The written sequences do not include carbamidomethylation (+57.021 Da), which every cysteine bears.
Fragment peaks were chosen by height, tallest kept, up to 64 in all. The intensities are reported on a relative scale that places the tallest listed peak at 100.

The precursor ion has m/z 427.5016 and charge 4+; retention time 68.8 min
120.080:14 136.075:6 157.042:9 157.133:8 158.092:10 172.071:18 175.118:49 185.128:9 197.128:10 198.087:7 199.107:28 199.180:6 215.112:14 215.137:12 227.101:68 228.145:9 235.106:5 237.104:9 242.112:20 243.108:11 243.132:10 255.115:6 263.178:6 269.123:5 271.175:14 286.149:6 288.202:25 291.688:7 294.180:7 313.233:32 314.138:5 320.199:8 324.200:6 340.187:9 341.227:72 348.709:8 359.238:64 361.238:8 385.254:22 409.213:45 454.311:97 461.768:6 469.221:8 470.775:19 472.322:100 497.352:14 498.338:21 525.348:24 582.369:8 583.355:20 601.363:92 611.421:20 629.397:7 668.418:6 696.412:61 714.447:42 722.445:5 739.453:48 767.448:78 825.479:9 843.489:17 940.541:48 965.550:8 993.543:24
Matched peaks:
- 175.12: y1
- 288.20: y2
- 359.24: y3
- 472.32: y4
- 601.36: y5
- 714.45: y6
- 843.49: y7
- 940.54: y8
- 470.78: y8^2
- 228.15: b2
- 341.23: b3
- 454.31: b4
- 525.35: b5
- 263.18: b5^2
- 582.37: b6
- 291.69: b6^2
- 320.20: b7^2
- 696.41: b8
- 348.71: b8^2
- 767.45: b9
- 993.54: b11
- 158.09: y1-17
- 271.18: y2-17
- 583.36: y5-18
- 825.48: y7-18
- 461.77: y8-18^2
- 324.20: b3-17
- 313.23: a3
- 497.35: a5
- 668.42: a8
- 739.45: a9
- 965.55: a11
- 157.13: int(AL-28)
- 172.07: int(GGG)
- 185.13: int(AL)
- 199.11: int(PE-28)
- 215.14: int(EI-28)
- 227.10: int(PE)
- 243.11: int(AGGG)
- 243.13: int(EI)
- 340.19: int(PEI)
First choice: RALIAGGGAPEIELALR (prob. 99%)
PTMs: none
Molecular formula: C75H131N23O22
Calculated monoisotopic mass: 1705.9839 Da
Intensity explained: 82%
Organism: Homo sapiens
Order taken from the database: R1-A2

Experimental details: Sample origin: Homo sapiens. Sample conditions: run type: fraction series; strain: HEK293; material: cells; dose: 1 mg peptide; fraction: 03. Digest: trypsin. Fragmented by HCD.